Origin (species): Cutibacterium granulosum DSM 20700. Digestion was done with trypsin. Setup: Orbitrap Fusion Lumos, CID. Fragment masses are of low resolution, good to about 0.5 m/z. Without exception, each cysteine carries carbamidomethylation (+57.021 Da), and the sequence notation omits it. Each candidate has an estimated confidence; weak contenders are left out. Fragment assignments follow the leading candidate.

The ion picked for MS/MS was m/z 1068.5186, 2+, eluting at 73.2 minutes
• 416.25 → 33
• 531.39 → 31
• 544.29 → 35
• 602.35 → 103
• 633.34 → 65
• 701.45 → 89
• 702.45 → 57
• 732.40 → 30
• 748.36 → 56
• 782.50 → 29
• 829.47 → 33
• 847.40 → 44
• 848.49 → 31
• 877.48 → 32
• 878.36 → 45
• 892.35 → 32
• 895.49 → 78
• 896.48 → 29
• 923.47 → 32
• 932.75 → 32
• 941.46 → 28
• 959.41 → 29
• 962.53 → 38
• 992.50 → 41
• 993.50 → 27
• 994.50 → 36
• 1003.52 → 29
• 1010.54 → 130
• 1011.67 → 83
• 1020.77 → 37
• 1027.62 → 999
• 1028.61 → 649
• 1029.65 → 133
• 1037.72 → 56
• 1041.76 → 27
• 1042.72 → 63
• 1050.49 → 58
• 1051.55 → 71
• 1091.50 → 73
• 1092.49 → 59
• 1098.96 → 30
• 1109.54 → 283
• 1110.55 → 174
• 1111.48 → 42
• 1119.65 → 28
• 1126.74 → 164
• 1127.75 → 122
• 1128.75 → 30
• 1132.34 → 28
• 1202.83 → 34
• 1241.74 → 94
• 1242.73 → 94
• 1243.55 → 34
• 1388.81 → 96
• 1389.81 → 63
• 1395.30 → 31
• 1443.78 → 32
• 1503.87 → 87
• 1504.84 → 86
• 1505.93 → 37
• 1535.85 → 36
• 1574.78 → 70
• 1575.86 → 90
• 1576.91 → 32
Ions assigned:
416.25  y3
531.39  y4
602.35  y5
701.45  y6
829.47  y7
1027.62  y9
1126.74  y10
1241.74  y11
1388.81  y12
1503.87  y13
1574.78  y14
633.34  b6
748.36  b7
895.49  b8
1010.54  b9
1109.54  b10
544.29  b5-H2O
877.48  b8-H2O
992.50  b9-H2O
1091.50  b10-H2O
896.48  b8 M+1
993.50  b9-H2O M+1
1011.67  b9 M+1
1028.61  y9 M+1
1092.49  b10-H2O M+1
1110.55  b10 M+1
1127.75  y10 M+1
1389.81  y12 M+1
1504.84  y13 M+1
Sequence: FDDALADFDVPTQVADQLR
Chance of being right: 99%
Modified residues: none
Molecular formula: C94H142N24O33
Explained intensity: 72%
Cleavages seen: 11 of 18
Protein: Putative ABC transporter (H641_08038, U1F827)
Stretches of unproven order: F1-L5, P11-T12, Q17-R19